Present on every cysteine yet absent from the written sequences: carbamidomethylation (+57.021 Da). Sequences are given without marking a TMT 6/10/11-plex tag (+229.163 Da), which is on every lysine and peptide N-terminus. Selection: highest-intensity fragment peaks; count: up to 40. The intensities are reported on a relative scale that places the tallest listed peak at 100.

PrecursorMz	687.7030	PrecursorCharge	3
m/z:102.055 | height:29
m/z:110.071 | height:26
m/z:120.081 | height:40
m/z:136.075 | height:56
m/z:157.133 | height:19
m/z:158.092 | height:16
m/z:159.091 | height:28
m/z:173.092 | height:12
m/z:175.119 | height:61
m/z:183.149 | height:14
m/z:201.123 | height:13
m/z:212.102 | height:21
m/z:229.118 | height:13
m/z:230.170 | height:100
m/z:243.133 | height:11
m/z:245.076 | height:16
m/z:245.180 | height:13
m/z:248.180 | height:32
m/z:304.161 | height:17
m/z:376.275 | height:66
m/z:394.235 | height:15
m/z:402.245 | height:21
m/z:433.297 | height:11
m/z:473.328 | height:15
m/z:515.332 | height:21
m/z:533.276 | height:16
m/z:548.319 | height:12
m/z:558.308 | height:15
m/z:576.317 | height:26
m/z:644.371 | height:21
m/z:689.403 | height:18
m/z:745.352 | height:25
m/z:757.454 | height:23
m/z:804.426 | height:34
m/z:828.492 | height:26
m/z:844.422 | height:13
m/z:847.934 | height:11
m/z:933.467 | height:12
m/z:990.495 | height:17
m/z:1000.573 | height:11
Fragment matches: whole tag (230.170), y1 (175.119), b6 (804.426), E immonium (102.055), b4 (576.317), y8 (828.492), y7 (757.454), y4 (402.245), y5 (515.332), y6 (644.371), b5 (689.403), b8 (990.495), y1-NH3 (158.092), b4-H2O (558.308), a4 (548.319), b7 (933.467), y10 (1000.573)
Top candidate: TSASLDEGATAALELGLGR
Chance of being right: 0.99
Molecular formula: C84[13C]4H150N23[15N]O32
Precursor error: -3.9 ppm
Bond coverage: 12 of 18
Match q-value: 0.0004
Source protein: Proline-rich protein 12 (Prr12, E9PYL2)
Observed mass: 2060.087 Da

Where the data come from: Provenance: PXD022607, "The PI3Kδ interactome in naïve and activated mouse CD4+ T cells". Sample origin: Mus musculus. Sample details: material: CD4+ T cell blasts; extract: streptavidin affinity purification; mixed: p110δ-AviTag vs control pull-down, unstimulated vs TCR-stimulated. The sample was digested using trypsin. How were the spectra acquired? On Q Exactive Plus, using HCD.